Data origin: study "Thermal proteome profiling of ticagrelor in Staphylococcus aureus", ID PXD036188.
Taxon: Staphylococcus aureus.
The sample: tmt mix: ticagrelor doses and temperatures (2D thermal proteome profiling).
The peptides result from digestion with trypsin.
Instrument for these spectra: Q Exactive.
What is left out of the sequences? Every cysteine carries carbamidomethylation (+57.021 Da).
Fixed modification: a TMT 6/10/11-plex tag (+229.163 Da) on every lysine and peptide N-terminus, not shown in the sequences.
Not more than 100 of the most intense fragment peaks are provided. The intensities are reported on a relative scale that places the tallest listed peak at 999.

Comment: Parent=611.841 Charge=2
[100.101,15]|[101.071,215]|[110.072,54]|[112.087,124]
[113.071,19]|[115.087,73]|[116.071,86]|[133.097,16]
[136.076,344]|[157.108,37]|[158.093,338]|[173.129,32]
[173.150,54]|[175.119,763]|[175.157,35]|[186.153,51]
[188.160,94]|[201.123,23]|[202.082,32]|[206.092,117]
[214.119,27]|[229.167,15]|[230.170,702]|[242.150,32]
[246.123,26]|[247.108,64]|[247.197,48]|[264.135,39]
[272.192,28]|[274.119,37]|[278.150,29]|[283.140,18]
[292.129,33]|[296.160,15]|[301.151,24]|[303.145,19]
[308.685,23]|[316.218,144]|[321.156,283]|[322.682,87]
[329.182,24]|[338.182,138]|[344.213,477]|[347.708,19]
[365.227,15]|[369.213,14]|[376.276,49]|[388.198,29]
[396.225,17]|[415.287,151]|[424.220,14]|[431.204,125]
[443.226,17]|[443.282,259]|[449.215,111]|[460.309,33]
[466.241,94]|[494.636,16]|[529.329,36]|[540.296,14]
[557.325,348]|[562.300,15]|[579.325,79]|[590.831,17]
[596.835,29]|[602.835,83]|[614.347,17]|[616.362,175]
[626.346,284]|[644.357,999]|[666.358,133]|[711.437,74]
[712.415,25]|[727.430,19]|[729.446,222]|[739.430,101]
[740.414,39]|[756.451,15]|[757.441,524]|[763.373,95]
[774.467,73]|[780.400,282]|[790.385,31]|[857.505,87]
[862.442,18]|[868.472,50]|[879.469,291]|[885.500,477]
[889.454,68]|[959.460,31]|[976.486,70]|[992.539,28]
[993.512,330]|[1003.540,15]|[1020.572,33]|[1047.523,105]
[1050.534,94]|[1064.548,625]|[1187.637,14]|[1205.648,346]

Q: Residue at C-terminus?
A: R = arginine.

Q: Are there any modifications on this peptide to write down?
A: No, none to report.

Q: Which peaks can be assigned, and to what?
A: 101.071 (imm(Q)); 112.087 (imm(R-NH3)); 136.076 (imm(Y)); 157.108 (y1-H2O); 158.093 (y1-NH3); 173.129 (int. SI-CO); 175.119 (y1); 201.123 (int. SI); 202.082 (int. NS); 214.119 (int. VN); 230.170 (tag ion); 242.150 (int. IQ); 264.135 (int. QY-CO); 283.140 (int. VNS-H2O); 292.129 (int. QY); 301.151 (int. VNS); 316.218 (a1); 321.156 (y2-NH3); 329.182 (int. SIQ); 338.182 (y2); 344.213 (b1); 415.287 (a2); 443.226 (int. NSIQ); 443.282 (b2); 449.215 (y3-NH3); 466.241 (y3); 529.329 (a3); 540.296 (b3-NH3); 557.325 (b3); 562.300 (y4-NH3); 579.325 (y4); 602.835 (parent-H2O++); 616.362 (a4); 626.346 (b4-H2O); 644.357 (b4); 666.358 (y5); 729.446 (a5); 739.430 (b5-H2O); 740.414 (b5-NH3); 757.441 (b5); 763.373 (y6-NH3); 780.400 (y6); 857.505 (a6); 862.442 (y7-NH3); 868.472 (b6-NH3); 879.469 (y7); 885.500 (b6)

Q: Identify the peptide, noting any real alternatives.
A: {"NVNSIQYR": "99%"}

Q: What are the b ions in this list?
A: b1, b2, b3, b4, b5 and b6.

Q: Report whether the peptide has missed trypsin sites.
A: No missed sites.

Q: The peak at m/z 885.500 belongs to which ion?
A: m/z 885.500 represents b6, namely the first 6 residues (NVNSIQ), charge 1+.